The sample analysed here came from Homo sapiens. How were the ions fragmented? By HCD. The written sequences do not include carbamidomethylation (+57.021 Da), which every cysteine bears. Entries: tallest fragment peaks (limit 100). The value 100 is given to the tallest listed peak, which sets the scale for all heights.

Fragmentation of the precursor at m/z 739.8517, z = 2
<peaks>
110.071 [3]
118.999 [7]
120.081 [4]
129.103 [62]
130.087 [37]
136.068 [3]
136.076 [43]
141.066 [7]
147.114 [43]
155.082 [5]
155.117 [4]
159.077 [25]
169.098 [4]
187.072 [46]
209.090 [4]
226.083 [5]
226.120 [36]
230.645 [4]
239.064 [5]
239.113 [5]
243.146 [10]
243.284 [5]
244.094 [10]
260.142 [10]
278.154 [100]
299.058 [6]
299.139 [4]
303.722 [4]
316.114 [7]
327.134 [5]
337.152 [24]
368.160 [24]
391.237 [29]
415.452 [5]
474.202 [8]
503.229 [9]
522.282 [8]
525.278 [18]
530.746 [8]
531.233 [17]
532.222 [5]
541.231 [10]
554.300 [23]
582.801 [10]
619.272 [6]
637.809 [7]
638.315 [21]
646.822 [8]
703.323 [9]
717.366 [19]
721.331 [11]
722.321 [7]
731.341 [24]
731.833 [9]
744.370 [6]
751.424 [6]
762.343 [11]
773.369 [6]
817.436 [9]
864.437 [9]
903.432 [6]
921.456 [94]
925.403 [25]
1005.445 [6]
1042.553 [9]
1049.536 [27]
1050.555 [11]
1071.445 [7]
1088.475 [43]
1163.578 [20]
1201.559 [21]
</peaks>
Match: GEENKGFYYIMK
Chance of being right: 0.99
Modifications: none
Chemical formula: C68H99N15O20S
Calculated mass: 1477.6912 Da
Precursor mass error: -1.6 ppm
From protein: Long-chain specific acyl-CoA dehydrogenase, mitochondrial (ACADL, P28330)
Protein positions: 275-286
Measured neutral mass: 1477.689 Da
Residues the ladder does not order: G1-E2
Fragment ions:
y_1	147.114
y_2	278.154
y_3	391.237
y_4	554.300
y_5	717.366
y_6	864.437
y_7	921.456
y_8++	525.278
y_10++	646.822
b_2	187.072
b_3	316.114
b_7	762.343
b_8	925.403
b_9	1088.475
b_10	1201.559
y_1-H2O	129.103
y_1-NH3	130.087
y_2-H2O	260.142
y_10-H2O++	637.809
y_10-NH3++	638.315
b_5-NH3	541.231
b_6-H2O++	299.139
b_9-NH3	1071.445
a_2	159.077
precursor-NH3++	731.341
int(EN-H2O)	226.083
int(NK)	243.146
int(EN)	244.094
int(YY)	327.134
int(GFY)	368.160
int(FYY)	474.202
immonium F	120.081
immonium Y	136.076